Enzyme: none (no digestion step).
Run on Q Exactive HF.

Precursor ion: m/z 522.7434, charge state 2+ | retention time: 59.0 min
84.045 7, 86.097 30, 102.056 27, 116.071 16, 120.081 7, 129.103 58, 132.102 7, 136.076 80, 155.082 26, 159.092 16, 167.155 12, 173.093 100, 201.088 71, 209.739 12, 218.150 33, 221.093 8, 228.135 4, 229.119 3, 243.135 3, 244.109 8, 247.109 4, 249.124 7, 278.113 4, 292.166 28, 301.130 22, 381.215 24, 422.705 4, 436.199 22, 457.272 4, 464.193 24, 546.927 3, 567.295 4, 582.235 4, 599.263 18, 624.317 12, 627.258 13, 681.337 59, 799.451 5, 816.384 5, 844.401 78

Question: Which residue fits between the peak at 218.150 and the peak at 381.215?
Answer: The separation is 163.065, consistent with tyrosine (Y) at residue mass 163.063.

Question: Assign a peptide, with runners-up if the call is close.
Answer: AEYGGWYKA
Probability: 99%

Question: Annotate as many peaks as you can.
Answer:
* 218.150 = y2 +KA
* 381.215 = y3 +Y
* 567.295 = y4 +W
* 624.317 = y5 +G
* 681.337 = y6 +G
* 844.401 = y7 +Y
* 422.705 = y7(2+)
* 201.088 = b2 +AE
* 173.093 = a2
* 221.093 = YG internal
* 244.109 = GW internal
* 278.113 = YGG internal
* 292.166 = YK internal
* 301.130 = GGW internal
* 464.193 = YGGW internal
* 84.045 = imm. E-18
* 102.056 = imm. E
* 136.076 = imm. Y
* 159.092 = imm. W

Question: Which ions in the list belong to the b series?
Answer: b2.